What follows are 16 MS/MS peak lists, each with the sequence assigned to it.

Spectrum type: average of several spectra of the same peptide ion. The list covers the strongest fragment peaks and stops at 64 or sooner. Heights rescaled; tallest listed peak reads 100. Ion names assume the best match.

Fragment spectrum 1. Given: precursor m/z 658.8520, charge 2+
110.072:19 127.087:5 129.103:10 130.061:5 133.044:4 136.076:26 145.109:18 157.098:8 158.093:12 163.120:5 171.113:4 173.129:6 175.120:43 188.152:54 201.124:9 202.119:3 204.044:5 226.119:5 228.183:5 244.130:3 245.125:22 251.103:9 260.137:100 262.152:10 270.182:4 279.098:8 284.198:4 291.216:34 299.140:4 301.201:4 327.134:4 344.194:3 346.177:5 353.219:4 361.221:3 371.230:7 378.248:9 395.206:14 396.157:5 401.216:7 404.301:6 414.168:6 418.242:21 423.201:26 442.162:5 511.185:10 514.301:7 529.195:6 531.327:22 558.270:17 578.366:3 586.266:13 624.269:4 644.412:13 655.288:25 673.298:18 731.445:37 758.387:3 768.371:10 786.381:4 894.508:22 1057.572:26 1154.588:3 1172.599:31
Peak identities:
- 175.120: y1
- 262.152: y2
- 361.221: y3
- 418.242: y4
- 531.327: y5
- 644.412: y6
- 731.445: y7
- 894.508: y8
- 1057.572: y9
- 260.137: b1
- 423.201: b2
- 586.266: b3
- 673.298: b4
- 786.381: b5
- 158.093: y1-NH3
- 245.125: y2-NH3
- 344.194: y3-NH3
- 401.216: y4-NH3
- 514.301: y5-NH3
- 655.288: b4-H2O
- 768.371: b5-H2O
- 395.206: a2
- 558.270: a3
- 758.387: a5
- 129.103: GV-CO internal
- 157.098: GV internal
- 171.113: LG internal
- 173.129: SI-CO internal
- 201.124: SI internal
- 226.119: GVS-H2O internal
- 244.130: GVS internal
- 251.103: YS internal
- 270.182: LGV internal
- 284.198: ILG internal
- 299.140: YY-CO internal
- 327.134: YY internal
- 371.230: SILG internal
- 396.157: YYS-H2O internal
- 414.168: YYS internal
- 136.076: immonium Y
- 145.109: intact tag
Match: [iTRAQ4plex]-DYYSILGVSR, very high
PTMs: an iTRAQ 4-plex tag on the N-terminus
Elemental formula: C57[13C]3H93N14[15N]O18
Backbone bonds with an ion: 9 of 9

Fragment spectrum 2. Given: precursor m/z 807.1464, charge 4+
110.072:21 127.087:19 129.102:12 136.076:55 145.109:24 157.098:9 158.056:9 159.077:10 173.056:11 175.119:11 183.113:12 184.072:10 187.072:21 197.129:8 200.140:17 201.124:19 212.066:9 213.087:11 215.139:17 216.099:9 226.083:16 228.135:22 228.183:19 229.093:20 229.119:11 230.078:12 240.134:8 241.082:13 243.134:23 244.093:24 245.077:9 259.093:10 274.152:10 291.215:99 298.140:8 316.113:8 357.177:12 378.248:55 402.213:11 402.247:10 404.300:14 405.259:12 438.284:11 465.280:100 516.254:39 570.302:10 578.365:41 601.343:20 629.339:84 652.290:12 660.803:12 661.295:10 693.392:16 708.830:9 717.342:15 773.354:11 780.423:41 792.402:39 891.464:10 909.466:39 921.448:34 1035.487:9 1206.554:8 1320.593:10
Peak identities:
- 291.215: y1
- 378.248: y2
- 465.280: y3
- 578.365: y4
- 693.392: y5
- 780.423: y6
- 909.466: y7
- 274.152: b1
- 402.213: b2
- 516.254: b4
- 629.339: b5
- 792.402: b6
- 921.448: b7
- 1035.487: b8
- 1206.554: b10
- 1320.593: b11
- 891.464: y7-H2O
- 717.342: y12-H2O++
- 601.343: a5
- 129.102: VG-CO internal
- 157.098: VG internal
- 159.077: GE-CO internal
- 183.113: IS-H2O internal
- 187.072: GE internal
- 200.140: NI-CO internal
- 201.124: IS internal
- 215.139: IE-CO internal
- 216.099: EN-CO internal
- 226.083: EN-H2O internal
- 228.135: NI internal
- 229.093: NN internal
- 229.119: DI internal
- 241.082: EE-H2O internal
- 243.134: IE internal
- 244.093: EN internal
- 259.093: EE internal
- 316.113: GEE internal
- 357.177: NIE internal
- 136.076: immonium Y
- 145.109: intact tag
Match: [iTRAQ4plex]-EQGGLYENGNNIEIVGEENIESDISSK[iTRAQ4plex], very high
PTMs: an iTRAQ 4-plex tag on the N-terminus and an iTRAQ 4-plex tag on K27
Elemental formula: C130[13C]6H217N35[15N]2O53
Backbone bonds with an ion: 16 of 26

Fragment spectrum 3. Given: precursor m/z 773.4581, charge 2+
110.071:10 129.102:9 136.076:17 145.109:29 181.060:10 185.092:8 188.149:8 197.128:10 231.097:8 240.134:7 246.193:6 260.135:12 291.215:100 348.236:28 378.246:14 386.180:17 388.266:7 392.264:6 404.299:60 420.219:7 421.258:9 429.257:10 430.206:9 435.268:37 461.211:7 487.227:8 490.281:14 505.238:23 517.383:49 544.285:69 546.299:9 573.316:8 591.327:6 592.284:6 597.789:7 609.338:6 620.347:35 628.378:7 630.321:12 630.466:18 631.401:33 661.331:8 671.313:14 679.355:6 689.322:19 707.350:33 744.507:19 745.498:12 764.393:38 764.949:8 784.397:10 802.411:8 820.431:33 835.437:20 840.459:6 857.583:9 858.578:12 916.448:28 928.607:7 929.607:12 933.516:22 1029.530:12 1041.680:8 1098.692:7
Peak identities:
- 291.215: y1
- 404.299: y2
- 517.383: y3
- 630.466: y4
- 744.507: y5
- 857.583: y6
- 1041.680: y8
- 1098.692: y9
- 260.135: b1
- 505.238: b4
- 689.322: b6
- 802.411: b7
- 916.448: b8
- 1029.530: b9
- 430.206: b3-H2O
- 487.227: b4-H2O
- 671.313: b6-H2O
- 784.397: b7-H2O
- 420.219: a3
- 661.331: a6
- 764.949: prec-NH3++
- 145.109: intact tag
Match: [iTRAQ4plex]-DTSGPSLNILIK[iTRAQ4plex], very high
PTMs: an iTRAQ 4-plex tag on the N-terminus and an iTRAQ 4-plex tag on K12
Elemental formula: C63[13C]6H120N16[15N]2O21
Backbone bonds with an ion: 9 of 11

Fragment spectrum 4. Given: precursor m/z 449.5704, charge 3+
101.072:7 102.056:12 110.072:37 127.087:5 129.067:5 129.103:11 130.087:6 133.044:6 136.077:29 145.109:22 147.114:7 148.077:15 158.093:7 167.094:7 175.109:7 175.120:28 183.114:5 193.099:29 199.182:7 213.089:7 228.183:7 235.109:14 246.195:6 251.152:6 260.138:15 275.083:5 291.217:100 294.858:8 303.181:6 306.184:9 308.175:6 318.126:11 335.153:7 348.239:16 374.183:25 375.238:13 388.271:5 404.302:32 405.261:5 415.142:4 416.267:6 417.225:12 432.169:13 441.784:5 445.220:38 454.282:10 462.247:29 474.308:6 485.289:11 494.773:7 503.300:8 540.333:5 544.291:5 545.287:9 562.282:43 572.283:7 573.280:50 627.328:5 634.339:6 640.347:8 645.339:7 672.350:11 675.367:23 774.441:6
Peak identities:
- 175.120: y1
- 335.153: y2
- 562.282: y4
- 675.367: y5
- 774.441: y6
- 544.291: y9++
- 260.138: b1
- 374.183: b2
- 445.220: b3
- 573.280: b4
- 672.350: b5
- 158.093: y1-NH3
- 318.126: y2-NH3
- 432.169: y3-NH3
- 417.225: a3
- 545.287: a4
- 101.072: immonium Q
- 133.044: immonium C(cam)
- 145.109: intact tag
Match: [iTRAQ4plex]-DNAQVLINC[Carbamidomethyl]R, very high
PTMs: an iTRAQ 4-plex tag on the N-terminus and carbamidomethylation on C9
Elemental formula: C52[13C]3H95N18[15N]O18S
Backbone bonds with an ion: 8 of 9

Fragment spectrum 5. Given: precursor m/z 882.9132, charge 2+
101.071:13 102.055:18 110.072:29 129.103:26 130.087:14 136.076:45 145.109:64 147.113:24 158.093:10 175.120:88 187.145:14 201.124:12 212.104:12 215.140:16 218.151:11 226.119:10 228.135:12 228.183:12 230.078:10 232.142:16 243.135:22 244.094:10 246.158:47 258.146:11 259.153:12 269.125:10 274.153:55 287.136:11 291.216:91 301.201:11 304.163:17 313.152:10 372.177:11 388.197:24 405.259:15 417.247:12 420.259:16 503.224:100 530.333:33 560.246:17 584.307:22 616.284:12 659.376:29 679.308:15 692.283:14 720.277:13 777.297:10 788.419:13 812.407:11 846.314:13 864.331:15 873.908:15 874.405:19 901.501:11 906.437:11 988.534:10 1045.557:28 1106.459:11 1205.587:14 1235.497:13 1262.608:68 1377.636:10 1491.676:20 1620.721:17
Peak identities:
- 175.120: y1
- 304.163: y2
- 417.247: y3
- 530.333: y4
- 659.376: y5
- 788.419: y6
- 901.501: y7
- 988.534: y8
- 1045.557: y9
- 1205.587: y10
- 1262.608: y11
- 1377.636: y12
- 1491.676: y13
- 274.153: b1
- 388.197: b2
- 503.224: b3
- 560.246: b4
- 720.277: b5
- 777.297: b6
- 864.331: b7
- 1106.459: b9
- 1235.497: b10
- 158.093: y1-NH3
- 287.136: y2-NH3
- 846.314: b7-H2O
- 246.158: a1
- 692.283: a5
- 873.908: prec-H2O++
- 874.405: prec-NH3++
- 201.124: SL internal
- 215.140: LE-CO internal
- 230.078: ND internal
- 243.135: LE internal
- 258.146: GSL internal
- 372.177: LEE internal
- 102.055: immonium E
- 145.109: intact tag
Match: [iTRAQ4plex]-ENDGC[Carbamidomethyl]GSLEELIER, very high
PTMs: an iTRAQ 4-plex tag on the N-terminus and carbamidomethylation on C5
Elemental formula: C68[13C]3H117N20[15N]O29S
Backbone bonds with an ion: 13 of 13

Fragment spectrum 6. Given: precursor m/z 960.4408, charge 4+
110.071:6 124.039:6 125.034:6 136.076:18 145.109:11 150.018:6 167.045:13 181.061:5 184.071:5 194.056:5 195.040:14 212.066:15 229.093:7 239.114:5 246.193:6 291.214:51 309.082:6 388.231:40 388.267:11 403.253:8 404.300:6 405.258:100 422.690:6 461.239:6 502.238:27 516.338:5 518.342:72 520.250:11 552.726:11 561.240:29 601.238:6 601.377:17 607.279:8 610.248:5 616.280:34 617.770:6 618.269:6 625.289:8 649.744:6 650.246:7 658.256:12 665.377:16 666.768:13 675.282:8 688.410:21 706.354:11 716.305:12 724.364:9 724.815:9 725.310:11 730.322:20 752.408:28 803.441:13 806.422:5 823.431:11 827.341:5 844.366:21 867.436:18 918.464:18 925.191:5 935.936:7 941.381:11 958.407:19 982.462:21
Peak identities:
- 291.214: y1
- 405.258: y2
- 518.342: y3
- 665.377: y4
- 752.408: y5
- 867.436: y6
- 982.462: y7
- 502.238: b3
- 616.280: b4
- 730.322: b5
- 844.366: b6
- 958.407: b7
- 388.231: y2-NH3
- 601.377: y4-CH4SO
- 688.410: y5-CH4SO
- 803.441: y6-CH4SO
- 918.464: y7-CH4SO
- 827.341: b6-NH3
- 941.381: b7-NH3
- 229.093: NN internal
- 239.114: TH internal
- 625.289: PTTHTS internal
- 110.071: immonium H
- 136.076: immonium Y
- 145.109: intact tag
Match: [iTRAQ4plex]-ENNNNNNYNNVQPTTHTSVVTNNEDDSM[Oxidation]INK[iTRAQ4plex], high
PTMs: an iTRAQ 4-plex tag on the N-terminus, oxidation on M28 and an iTRAQ 4-plex tag on K31
Elemental formula: C149[13C]6H244N48[15N]2O62S
Backbone bonds with an ion: 12 of 30

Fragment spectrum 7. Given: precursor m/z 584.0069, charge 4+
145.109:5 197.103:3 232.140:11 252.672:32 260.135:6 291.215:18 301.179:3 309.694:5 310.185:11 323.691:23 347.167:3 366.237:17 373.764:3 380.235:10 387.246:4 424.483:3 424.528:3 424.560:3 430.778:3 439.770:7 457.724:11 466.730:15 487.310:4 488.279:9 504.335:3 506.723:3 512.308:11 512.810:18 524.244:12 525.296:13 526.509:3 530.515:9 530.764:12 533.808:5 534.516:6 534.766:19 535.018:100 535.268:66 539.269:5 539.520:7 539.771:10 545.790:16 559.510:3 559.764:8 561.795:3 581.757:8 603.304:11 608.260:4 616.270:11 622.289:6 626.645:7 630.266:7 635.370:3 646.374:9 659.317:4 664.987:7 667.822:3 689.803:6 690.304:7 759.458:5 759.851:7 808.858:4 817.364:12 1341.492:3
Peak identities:
- 291.215: y1
- 504.335: y3
- 252.672: y3++
- 310.185: y4++
- 260.135: b1
- 646.374: b3
- 323.691: b3++
- 759.458: b4
- 380.235: b4++
- 487.310: y3-NH3
- 301.179: y4-H2O++
- 466.730: y7-H3PO4++
- 524.244: y8-H3PO4++
- 581.757: y9-H3PO4++
- 488.279: b6-H3PO4++
- 545.790: b7-H3PO4++
- 603.304: b8-H3PO4++
- 667.822: b9-H3PO4++
- 232.140: a1
- 559.510: prec-H3PO4++++
- 145.109: intact tag
- 559.764: prec-H3PO4++++ 13C
Match: [iTRAQ4plex]-DK[iTRAQ4plex]NLFS[Phospho]DDES[Phospho]DDGRK[iTRAQ4plex], very high
PTMs: an iTRAQ 4-plex tag on the N-terminus, an iTRAQ 4-plex tag on K2, phosphorylation on S6, phosphorylation on S10 and an iTRAQ 4-plex tag on K15
Elemental formula: C82[13C]9H147N24[15N]3O40P2
Backbone bonds with an ion: 6 of 14

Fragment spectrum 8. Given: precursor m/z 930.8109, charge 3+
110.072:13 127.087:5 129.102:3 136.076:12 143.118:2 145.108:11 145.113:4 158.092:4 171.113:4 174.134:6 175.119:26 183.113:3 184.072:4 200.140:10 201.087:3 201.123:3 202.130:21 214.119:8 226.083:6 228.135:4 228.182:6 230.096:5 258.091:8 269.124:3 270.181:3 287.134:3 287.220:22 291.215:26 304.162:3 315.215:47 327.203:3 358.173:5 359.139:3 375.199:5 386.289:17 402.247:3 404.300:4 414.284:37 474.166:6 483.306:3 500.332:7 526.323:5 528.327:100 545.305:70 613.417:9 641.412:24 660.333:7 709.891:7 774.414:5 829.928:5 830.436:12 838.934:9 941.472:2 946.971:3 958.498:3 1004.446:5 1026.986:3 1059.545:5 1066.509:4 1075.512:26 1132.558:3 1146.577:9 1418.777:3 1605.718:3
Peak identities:
- 175.119: y1
- 304.162: y2
- 375.199: y3
- 545.305: y5
- 660.333: y6
- 830.436: y8
- 958.498: y9
- 1059.545: y10
- 1146.577: y11
- 1418.777: y12
- 709.891: y12++
- 774.414: y13++
- 838.934: y14++
- 946.971: y16++
- 1026.986: y17++
- 1075.512: y18++
- 202.130: b1
- 315.215: b2
- 414.284: b3
- 528.327: b4
- 641.412: b5
- 158.092: y1-NH3
- 287.134: y2-NH3
- 358.173: y3-NH3
- 941.472: y9-NH3
- 829.928: y14-H2O++
- 1066.509: y18-H2O++
- 174.134: a1
- 287.220: a2
- 386.289: a3
- 500.332: a4
- 613.417: a5
- 143.118: GL-CO internal
- 171.113: GL internal
- 200.140: NI-CO internal
- 201.087: AE internal
- 214.119: VN internal
- 228.135: NI internal
- 230.096: PC[Carbamidomethyl]-CO internal
- 258.091: PC[Carbamidomethyl] internal
- 327.203: LVN internal
- 359.139: PC[Carbamidomethyl]T internal
- 402.247: EK[iTRAQ4plex] internal
- 474.166: PC[Carbamidomethyl]TD internal
- 145.108: intact tag
Match: [iTRAQ4plex]-GLVNIPC[Carbamidomethyl]TDEEK[iTRAQ4plex]STQGLDGLAER, very high
PTMs: an iTRAQ 4-plex tag on the N-terminus, carbamidomethylation on C7 and an iTRAQ 4-plex tag on K12
Elemental formula: C111[13C]6H196N32[15N]2O42S
Backbone bonds with an ion: 19 of 22

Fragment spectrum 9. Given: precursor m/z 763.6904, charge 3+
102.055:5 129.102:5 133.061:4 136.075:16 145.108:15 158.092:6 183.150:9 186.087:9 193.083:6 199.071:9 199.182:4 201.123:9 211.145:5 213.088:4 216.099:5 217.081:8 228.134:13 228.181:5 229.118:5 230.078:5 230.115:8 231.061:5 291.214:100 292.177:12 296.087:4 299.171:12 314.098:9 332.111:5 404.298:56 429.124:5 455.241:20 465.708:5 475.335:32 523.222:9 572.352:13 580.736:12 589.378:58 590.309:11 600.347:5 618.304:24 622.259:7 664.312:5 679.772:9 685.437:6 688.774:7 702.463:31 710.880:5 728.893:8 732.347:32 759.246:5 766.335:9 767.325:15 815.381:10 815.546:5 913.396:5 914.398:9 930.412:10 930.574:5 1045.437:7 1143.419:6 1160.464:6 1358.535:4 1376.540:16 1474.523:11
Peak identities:
- 291.214: y1
- 404.298: y2
- 475.335: y3
- 589.378: y4
- 702.463: y5
- 815.546: y6
- 930.574: y7
- 292.177: b1
- 455.241: b2
- 618.304: b3
- 732.347: b4
- 1143.419: b7
- 1474.523: b10
- 572.352: y4-NH3
- 685.437: y5-NH3
- 815.381: b5-H3PO4
- 930.412: b6-H3PO4
- 1045.437: b7-H3PO4
- 1160.464: b8-H3PO4
- 1376.540: b10-H3PO4
- 590.309: a3
- 158.092: NA-CO internal
- 186.087: NA internal
- 199.071: DT-H2O internal
- 201.123: DI-CO internal
- 217.081: DT internal
- 228.134: IN internal
- 229.118: DI internal
- 231.061: DD internal
- 299.171: INA internal
- 314.098: DDT-H2O internal
- 332.111: DDT internal
- 136.075: immonium Y
- 145.108: intact tag
Match: [iTRAQ4plex]-FYYNT[Phospho]DDDTDIINAIK[iTRAQ4plex], very high
PTMs: an iTRAQ 4-plex tag on the N-terminus, phosphorylation on T5 and an iTRAQ 4-plex tag on K16
Elemental formula: C94[13C]6H150N21[15N]2O36P
Backbone bonds with an ion: 12 of 15

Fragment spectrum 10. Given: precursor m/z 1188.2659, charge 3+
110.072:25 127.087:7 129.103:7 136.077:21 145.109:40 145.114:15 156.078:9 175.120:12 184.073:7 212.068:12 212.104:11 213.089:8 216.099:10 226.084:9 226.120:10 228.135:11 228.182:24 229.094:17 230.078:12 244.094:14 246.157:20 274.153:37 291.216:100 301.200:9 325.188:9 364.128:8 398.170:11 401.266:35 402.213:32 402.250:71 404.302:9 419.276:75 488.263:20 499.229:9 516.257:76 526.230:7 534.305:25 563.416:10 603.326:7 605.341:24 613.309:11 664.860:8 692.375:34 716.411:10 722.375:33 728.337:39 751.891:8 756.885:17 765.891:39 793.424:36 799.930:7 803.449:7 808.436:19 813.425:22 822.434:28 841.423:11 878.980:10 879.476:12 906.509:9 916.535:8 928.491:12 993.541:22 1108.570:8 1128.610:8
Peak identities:
- 291.216: y1
- 419.276: y2
- 534.305: y3
- 605.341: y4
- 692.375: y5
- 793.424: y6
- 906.509: y7
- 993.541: y8
- 1108.570: y9
- 274.153: b1
- 402.213: b2
- 516.257: b3
- 613.309: b4
- 728.337: b5
- 841.423: b6
- 664.860: b9++
- 722.375: b10++
- 765.891: b11++
- 822.434: b12++
- 878.980: b13++
- 401.266: y2-H2O
- 402.250: y2-NH3
- 499.229: b3-NH3
- 756.885: b11-H2O++
- 813.425: b12-H2O++
- 246.157: a1
- 488.263: a3
- 212.104: NP internal
- 213.089: PD internal
- 216.099: SQ internal
- 226.084: NE-H2O internal
- 228.135: LN internal
- 229.094: NN internal
- 230.078: ND internal
- 244.094: NE internal
- 603.326: SQK[iTRAQ4plex]D internal
- 145.109: intact tag
- 879.476: b13++ 13C
Match: [iTRAQ4plex]-EQNPDLSQK[iTRAQ4plex]DSLILNENNNDSLTSADQK[iTRAQ4plex], very high
PTMs: an iTRAQ 4-plex tag on the N-terminus, an iTRAQ 4-plex tag on K9 and an iTRAQ 4-plex tag on K28
Elemental formula: C139[13C]9H244N41[15N]3O57
Backbone bonds with an ion: 20 of 27

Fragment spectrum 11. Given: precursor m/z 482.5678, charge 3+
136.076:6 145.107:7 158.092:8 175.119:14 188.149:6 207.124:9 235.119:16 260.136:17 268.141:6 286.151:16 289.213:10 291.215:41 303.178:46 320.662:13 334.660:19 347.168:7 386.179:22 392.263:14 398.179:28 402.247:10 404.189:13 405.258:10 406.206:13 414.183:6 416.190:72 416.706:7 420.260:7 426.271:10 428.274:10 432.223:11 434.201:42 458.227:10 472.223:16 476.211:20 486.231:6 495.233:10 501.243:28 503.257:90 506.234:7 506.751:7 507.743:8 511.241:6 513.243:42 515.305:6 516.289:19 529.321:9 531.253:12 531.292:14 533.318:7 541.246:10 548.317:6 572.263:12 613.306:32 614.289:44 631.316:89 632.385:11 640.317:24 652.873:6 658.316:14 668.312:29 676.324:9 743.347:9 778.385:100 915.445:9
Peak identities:
- 175.119: y1
- 303.178: y2
- 432.223: y3
- 503.257: y4
- 631.316: y5
- 778.385: y6
- 915.445: y7
- 458.227: y7++
- 506.751: y8++
- 260.136: b1
- 347.168: b2
- 434.201: b3
- 531.253: b4
- 668.312: b5
- 334.660: b5++
- 472.223: b7++
- 507.743: b8++
- 572.263: b9++
- 158.092: y1-NH3
- 286.151: y2-NH3
- 486.231: y4-NH3
- 613.306: y5-H2O
- 614.289: y5-NH3
- 416.190: b3-H2O
- 513.243: b4-H2O
- 406.206: a3
- 640.317: a5
- 207.124: PH-CO internal
- 235.119: PH internal
- 476.211: FQAE internal
- 145.107: intact tag
Match: [iTRAQ4plex]-DSSPHFQAEQR, very high
PTMs: an iTRAQ 4-plex tag on the N-terminus
Elemental formula: C58[13C]3H92N19[15N]O21
Backbone bonds with an ion: 10 of 10

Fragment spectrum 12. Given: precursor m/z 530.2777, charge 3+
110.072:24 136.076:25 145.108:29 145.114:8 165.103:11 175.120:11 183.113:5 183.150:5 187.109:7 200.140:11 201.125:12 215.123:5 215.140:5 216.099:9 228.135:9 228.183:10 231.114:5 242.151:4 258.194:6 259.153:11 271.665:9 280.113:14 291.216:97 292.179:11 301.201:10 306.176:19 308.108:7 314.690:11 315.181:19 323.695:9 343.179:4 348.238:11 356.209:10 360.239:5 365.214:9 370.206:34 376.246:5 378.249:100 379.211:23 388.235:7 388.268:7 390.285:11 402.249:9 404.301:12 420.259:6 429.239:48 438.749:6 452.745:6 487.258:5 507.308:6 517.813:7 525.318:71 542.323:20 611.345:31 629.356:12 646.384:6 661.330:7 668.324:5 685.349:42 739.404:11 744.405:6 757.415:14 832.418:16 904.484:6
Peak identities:
- 291.216: y1
- 378.249: y2
- 525.318: y3
- 685.349: y4
- 343.179: y4++
- 832.418: y5
- 292.179: b1
- 429.239: b2
- 215.123: b2++
- 542.323: b3
- 271.665: b3++
- 629.356: b4
- 315.181: b4++
- 757.415: b5
- 379.211: b5++
- 904.484: b6
- 452.745: b6++
- 360.239: y2-H2O
- 507.308: y3-H2O
- 668.324: y4-NH3
- 611.345: b4-H2O
- 306.176: b4-H2O++
- 739.404: b5-H2O
- 370.206: b5-H2O++
- 183.113: LS-H2O internal
- 201.125: LS internal
- 216.099: SQ internal
- 280.113: FC[Carbamidomethyl]-CO internal
- 308.108: FC[Carbamidomethyl] internal
- 110.072: immonium H
- 145.108: intact tag
Match: [iTRAQ4plex]-FHLSQFC[Carbamidomethyl]FSK[iTRAQ4plex], very high
PTMs: an iTRAQ 4-plex tag on the N-terminus, carbamidomethylation on C7 and an iTRAQ 4-plex tag on K10
Elemental formula: C69[13C]6H109N17[15N]2O17S
Backbone bonds with an ion: 9 of 9

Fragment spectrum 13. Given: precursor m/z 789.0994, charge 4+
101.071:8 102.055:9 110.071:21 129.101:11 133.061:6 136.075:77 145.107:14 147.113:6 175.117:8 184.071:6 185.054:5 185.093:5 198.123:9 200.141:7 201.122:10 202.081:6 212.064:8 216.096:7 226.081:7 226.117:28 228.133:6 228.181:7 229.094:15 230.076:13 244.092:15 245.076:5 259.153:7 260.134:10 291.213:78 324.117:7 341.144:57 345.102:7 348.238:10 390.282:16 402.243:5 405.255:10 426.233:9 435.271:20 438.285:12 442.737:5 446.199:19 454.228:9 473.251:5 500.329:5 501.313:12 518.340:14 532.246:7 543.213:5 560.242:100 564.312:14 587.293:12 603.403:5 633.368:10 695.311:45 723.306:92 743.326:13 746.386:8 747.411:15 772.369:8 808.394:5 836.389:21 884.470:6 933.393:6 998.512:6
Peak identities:
- 291.213: y1
- 390.282: y2
- 518.340: y3
- 633.368: y4
- 747.411: y5
- 884.470: y6
- 442.737: y6++
- 998.512: y7
- 260.134: b1
- 446.199: b3
- 560.242: b4
- 723.306: b5
- 836.389: b6
- 500.329: y3-H2O
- 501.313: y3-NH3
- 543.213: b4-NH3
- 532.246: a4
- 695.311: a5
- 808.394: a6
- 198.123: PQ-CO internal
- 200.141: IN-CO internal
- 202.081: ND-CO internal
- 216.096: EN-CO internal
- 226.081: EN-H2O internal
- 226.117: PQ internal
- 228.133: IN internal
- 230.076: ND internal
- 244.092: EN internal
- 245.076: DE internal
- 341.144: PQD internal
- 345.102: NDD internal
- 454.228: IPQD internal
- 101.071: immonium Q
- 102.055: immonium E
- 110.071: immonium H
- 136.075: immonium Y
- 145.107: intact tag
Match: [iTRAQ4plex]-DGENYIPQDINDDEYDDNHNDQVK[iTRAQ4plex], very high
PTMs: an iTRAQ 4-plex tag on the N-terminus and an iTRAQ 4-plex tag on K24
Elemental formula: C126[13C]6H193N35[15N]2O53
Backbone bonds with an ion: 12 of 23

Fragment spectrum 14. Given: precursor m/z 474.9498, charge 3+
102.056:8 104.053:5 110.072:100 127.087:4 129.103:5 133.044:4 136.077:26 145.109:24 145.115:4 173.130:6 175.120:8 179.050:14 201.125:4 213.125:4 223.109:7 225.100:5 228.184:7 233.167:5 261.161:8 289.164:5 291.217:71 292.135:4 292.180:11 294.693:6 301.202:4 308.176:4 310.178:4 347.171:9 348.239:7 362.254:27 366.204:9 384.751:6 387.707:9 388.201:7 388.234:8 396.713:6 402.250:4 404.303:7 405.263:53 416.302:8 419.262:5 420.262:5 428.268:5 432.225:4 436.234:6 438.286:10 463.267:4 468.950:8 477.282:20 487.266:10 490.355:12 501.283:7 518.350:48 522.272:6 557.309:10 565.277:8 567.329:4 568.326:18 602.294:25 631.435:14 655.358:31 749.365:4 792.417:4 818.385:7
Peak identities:
- 291.217: y1
- 568.326: y3
- 655.358: y4
- 792.417: y5
- 396.713: y5++
- 292.180: b1
- 405.263: b2
- 518.350: b3
- 631.435: b4
- 384.751: b5++
- 428.268: b6++
- 388.234: y2-NH3
- 387.707: y5-H2O++
- 388.201: y5-NH3++
- 501.283: y7-NH3++
- 419.262: b6-H2O++
- 490.355: a3
- 468.950: prec-H2O+++
- 225.100: HS internal
- 110.072: immonium H
- 136.077: immonium Y
- 145.109: intact tag
Match: [iTRAQ4plex]-FLLLHSYNK[iTRAQ4plex], very high
PTMs: an iTRAQ 4-plex tag on the N-terminus and an iTRAQ 4-plex tag on K9
Elemental formula: C63[13C]6H107N15[15N]2O15
Backbone bonds with an ion: 7 of 8

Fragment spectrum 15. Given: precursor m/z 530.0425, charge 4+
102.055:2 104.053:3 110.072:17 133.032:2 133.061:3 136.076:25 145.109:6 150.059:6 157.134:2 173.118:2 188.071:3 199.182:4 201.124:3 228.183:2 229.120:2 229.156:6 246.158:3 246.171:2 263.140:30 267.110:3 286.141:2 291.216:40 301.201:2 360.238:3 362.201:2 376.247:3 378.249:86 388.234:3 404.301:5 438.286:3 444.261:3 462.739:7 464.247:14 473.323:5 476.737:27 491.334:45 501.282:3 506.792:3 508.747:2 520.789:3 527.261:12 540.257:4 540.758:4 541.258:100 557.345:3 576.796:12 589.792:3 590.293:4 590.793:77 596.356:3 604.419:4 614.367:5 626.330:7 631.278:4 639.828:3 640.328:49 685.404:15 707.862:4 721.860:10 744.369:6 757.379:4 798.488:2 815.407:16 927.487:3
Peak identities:
- 291.216: y1
- 378.249: y2
- 491.334: y3
- 246.171: y3++
- 604.419: y4
- 631.278: b4
- 744.369: b5
- 815.407: b6
- 476.737: b7++
- 541.258: b8++
- 590.793: b9++
- 640.328: b10++
- 721.860: b11++
- 757.379: b12++
- 360.238: y2-H2O
- 473.323: y3-H2O
- 246.158: a1
- 201.124: LS internal
- 229.120: EV internal
- 263.140: VY internal
- 267.110: HE internal
- 102.055: immonium E
- 110.072: immonium H
- 136.076: immonium Y
- 145.109: intact tag
Match: [iTRAQ4plex]-ENNELAHEVVYAILSK[iTRAQ4plex], very high
PTMs: an iTRAQ 4-plex tag on the N-terminus and an iTRAQ 4-plex tag on K16
Elemental formula: C89[13C]6H153N23[15N]2O29
Backbone bonds with an ion: 12 of 15

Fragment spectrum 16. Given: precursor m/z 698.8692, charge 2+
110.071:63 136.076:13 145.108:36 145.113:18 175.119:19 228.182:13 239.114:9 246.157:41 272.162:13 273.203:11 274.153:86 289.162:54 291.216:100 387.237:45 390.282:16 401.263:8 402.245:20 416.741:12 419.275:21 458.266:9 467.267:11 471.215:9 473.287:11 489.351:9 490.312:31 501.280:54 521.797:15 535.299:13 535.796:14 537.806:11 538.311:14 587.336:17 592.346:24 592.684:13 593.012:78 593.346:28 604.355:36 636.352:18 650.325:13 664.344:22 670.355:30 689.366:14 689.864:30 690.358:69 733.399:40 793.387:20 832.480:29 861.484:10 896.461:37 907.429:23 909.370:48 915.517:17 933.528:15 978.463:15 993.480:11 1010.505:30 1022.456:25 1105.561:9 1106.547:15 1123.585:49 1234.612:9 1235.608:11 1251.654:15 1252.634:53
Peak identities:
- 291.216: y1
- 419.275: y2
- 490.312: y3
- 604.355: y4
- 733.399: y5
- 896.461: y6
- 1010.505: y7
- 1123.585: y8
- 274.153: b1
- 387.237: b2
- 501.280: b3
- 664.344: b4
- 793.387: b5
- 907.429: b6
- 978.463: b7
- 273.203: y1-H2O
- 401.263: y2-H2O
- 402.245: y2-NH3
- 993.480: y7-NH3
- 246.157: a1
- 473.287: a3
- 636.352: a4
- 689.864: prec-H2O++
- 690.358: prec-NH3++
- 136.076: immonium Y
- 145.108: intact tag
Match: [iTRAQ4plex]-ELNYENAQK[iTRAQ4plex], very high
PTMs: an iTRAQ 4-plex tag on the N-terminus and an iTRAQ 4-plex tag on K9
Elemental formula: C55[13C]6H97N15[15N]2O20
Backbone bonds with an ion: 8 of 8

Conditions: The biological source of the sample is Plasmodium falciparum. The experiment used HCD for fragmentation.